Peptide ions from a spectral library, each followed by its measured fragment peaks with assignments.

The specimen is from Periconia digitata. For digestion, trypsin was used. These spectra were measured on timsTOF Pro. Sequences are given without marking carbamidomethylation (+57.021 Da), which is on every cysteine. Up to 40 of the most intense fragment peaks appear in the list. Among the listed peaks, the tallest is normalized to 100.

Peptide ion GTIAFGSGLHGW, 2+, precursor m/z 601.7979
254.144,6 = b3-H2O
272.160,3 = b3
315.202,2 = a4
343.194,3 = b4
399.172,13 = y3
416.211,2
424.232,2
430.697,4 = y8(2+)
434.220,2
445.240,4
452.226,3
457.218,2 = y9-H2O(2+)
462.271,5 = a5
490.272,2 = b5
509.245,1
512.259,2 = y4
523.265,3
535.773,2
569.293,6
571.298,3
593.293,2 = parent-NH3(2+)
599.291,7
616.339,2
649.371,1
656.313,13 = y6
659.369,2
670.319,5
695.331,4 = y7-H2O
699.336,2
713.331,59 = y7
727.354,2
843.397,3
860.399,100 = y8
913.435,2 = y9-H2O
931.434,57 = y9
972.554,2
1026.528,3 = y10-H2O
1044.520,8 = y10
1184.575,6
1203.621,6
Reliability: 98%

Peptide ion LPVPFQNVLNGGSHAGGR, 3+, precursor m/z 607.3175
211.137,1
310.207,2 = b3
360.197,2 = y4
373.181,1 = int(PFQ)
498.253,3
504.584,3
558.302,2
569.957,2
584.283,3 = y6
586.293,5 = int(PFQNV)
601.315,1 = parent-H2O(3+)
625.299,2 = y13-NH3(2+)
641.305,3 = y7
682.381,4 = b6
698.329,11 = y8
699.350,3
707.351,3 = y14(2+)
756.876,2
796.419,6 = y16-H2O(2+)
812.371,15 = y9
895.497,6 = b8
899.349,2
925.450,8 = y10
970.364,2
1008.554,2
1024.517,1 = y11
1084.460,3
1137.541,2
1194.495,16
1266.608,2 = y13
1459.719,2
1493.714,9 = y15-NH3
1510.736,79 = y15
1592.774,2 = y16-NH3
1609.810,21 = y16
1706.861,8 = y17
1802.922,8
1819.946,100 = parent
2260.217,1
2274.839,1
Reliability: 99%

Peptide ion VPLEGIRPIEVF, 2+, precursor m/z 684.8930
228.133,2
421.242,1 = b4-H2O
425.266,2
440.251,2
453.168,1
490.295,2
494.285,1
505.757,1
553.826,2
594.282,1
609.348,2
610.299,1
611.340,2
627.355,2
669.238,1
675.793,1
676.379,1 = parent-NH3(2+)
761.429,4
765.466,3 = b7
769.363,3
841.492,1
869.519,1
876.538,2
881.447,2
894.497,2
930.534,4 = y8
975.590,2 = b9
1005.566,3
1059.582,15 = y9
1077.656,1
1104.631,14 = b10
1121.535,1
1154.537,3
1172.664,5 = y10
1188.556,1
1203.793,22
1206.711,2
1269.714,41 = y11
1368.775,100 = parent
1373.007,1
Reliability: 99%